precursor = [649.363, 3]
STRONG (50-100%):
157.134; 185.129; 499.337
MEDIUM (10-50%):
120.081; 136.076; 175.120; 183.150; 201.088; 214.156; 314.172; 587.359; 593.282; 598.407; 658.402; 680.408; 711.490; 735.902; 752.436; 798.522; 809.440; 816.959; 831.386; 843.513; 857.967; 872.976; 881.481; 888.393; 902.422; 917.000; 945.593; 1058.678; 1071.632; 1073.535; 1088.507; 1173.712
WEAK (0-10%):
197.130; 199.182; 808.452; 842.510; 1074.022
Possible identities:
#1 IAEEGSSVDLFSLVPVKR | 99%
PTMs: none
Monoisotopic mass: 1945.0520 Da
Protein: succinate dehydrogenase (DEACI_2530, A0A8S0X5Q6)
Location: 20-37
Neutral mass: 1945.067 Da
Order not fixed by the main ion series: G5-S6, S7-V8, P15-K17
Interpreted peaks: 120.081 (imm. F); 157.134 (a2); 175.120 (y1); 185.129 (b2); 197.130 (internal VP); 201.088 (internal AE); 314.172 (b3); 499.337 (y4); 587.359 (y10 2+); 598.407 (y5); 680.408 (y12 2+); 711.490 (y6); 752.436 (y14 2+); 798.522 (y7); 816.959 (y15 2+); 881.481 (y16 2+); 888.393 (b9); 917.000 (y17 2+); 945.593 (y8); 1058.678 (y9); 1173.712 (y10)

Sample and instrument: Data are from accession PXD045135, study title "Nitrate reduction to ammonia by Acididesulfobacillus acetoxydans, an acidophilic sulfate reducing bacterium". Taxonomy: Acididesulfobacillus acetoxydans. Conditions of this sample: strain: DSM 29876; material: cells; medium: anoxic basal medium with glycerol and yeast extract; time: mid-exponential phase; treatment: nitrate as electron acceptor (20 mM nitrate). Proteins were cut into peptides with trypsin. Spectra from Orbitrap Exploris 480, fragmentation method HCD.